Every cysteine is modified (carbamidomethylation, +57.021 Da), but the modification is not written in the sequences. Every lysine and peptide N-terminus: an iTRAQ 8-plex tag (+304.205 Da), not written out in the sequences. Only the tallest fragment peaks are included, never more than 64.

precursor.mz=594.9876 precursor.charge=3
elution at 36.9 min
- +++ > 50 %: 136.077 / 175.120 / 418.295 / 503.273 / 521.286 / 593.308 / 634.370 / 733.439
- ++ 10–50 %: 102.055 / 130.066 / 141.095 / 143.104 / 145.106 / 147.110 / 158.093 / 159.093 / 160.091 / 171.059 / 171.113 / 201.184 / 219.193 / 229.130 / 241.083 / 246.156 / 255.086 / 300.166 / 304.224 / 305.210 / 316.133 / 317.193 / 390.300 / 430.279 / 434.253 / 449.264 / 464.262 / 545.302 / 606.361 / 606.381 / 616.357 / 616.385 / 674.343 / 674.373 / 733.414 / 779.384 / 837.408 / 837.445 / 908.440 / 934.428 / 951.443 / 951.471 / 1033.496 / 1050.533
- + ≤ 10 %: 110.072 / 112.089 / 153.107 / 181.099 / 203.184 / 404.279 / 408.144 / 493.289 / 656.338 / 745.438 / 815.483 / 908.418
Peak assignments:
  102.055 imm(E)
  136.077 imm(Y)
  158.093 y1-NH3+
  175.120 y1+
  229.130 y2-NH3+
  246.156 y2+
  300.166 y3-NH3+
  305.210 whole tag
  317.193 y3+
  430.279 y4+
  434.253 b1+
  493.289 a2+
  503.273 b2-H2O+
  521.286 b2+
  545.302 y5+
  606.381 a3+
  616.357 b3-H2O+
  634.370 b3+
  656.338 y6-H2O+
  674.343 y6+
  733.439 b4+
  837.408 y7+
  934.428 y8-NH3+
  951.443 y8+
  1033.496 y9-NH3+
Best hit: ESLVVNYEDLAAR - 99%
Modifications: only the fixed ones
Monoisotopic mass: 1781.9466 Da
Bond coverage: 12 of 12
Protein: DNA replication licensing factor MCM2 (Mcm2, P97310)
Organism: Mus musculus
Measured neutral mass: 1781.941 Da
Residues the ladder does not order: none

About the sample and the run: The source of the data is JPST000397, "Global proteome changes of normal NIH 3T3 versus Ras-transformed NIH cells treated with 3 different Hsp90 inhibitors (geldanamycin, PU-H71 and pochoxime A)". Sampled organism(s): Mus musculus. Experimental condition: material: cultured fibroblast cells; time: 24 h treatment; medium: DMEM with 10% fetal bovine serum; mixed in run: normal NIH-3T3 and Ras-transformed NIH-3T3 cells treated with vehicle (DMSO), geldanamycin, PU-H71 or pochoxime A. Cleavage enzyme: trypsin. Instrument of acquisition: TripleTOF 5600.